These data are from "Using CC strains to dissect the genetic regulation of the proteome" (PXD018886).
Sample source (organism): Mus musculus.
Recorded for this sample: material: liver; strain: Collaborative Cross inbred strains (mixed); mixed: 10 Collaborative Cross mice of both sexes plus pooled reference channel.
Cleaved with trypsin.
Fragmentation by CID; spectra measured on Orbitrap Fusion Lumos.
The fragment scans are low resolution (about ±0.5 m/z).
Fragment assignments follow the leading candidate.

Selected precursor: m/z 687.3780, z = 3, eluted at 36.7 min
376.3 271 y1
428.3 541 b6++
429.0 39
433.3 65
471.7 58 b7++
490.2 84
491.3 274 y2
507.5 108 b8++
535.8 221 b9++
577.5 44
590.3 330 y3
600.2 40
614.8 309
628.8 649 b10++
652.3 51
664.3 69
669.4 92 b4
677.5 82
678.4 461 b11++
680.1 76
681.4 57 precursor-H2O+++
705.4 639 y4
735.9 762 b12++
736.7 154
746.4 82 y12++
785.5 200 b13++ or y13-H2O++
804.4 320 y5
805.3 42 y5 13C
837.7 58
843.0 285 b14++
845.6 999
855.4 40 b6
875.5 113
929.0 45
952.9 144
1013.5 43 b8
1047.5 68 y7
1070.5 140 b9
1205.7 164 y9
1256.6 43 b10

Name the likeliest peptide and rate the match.
[+229.1629]-RSPVADSAGWVDVDK[+229.1629] (99%)

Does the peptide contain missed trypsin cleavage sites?
The number of missed sites is 1: after R1.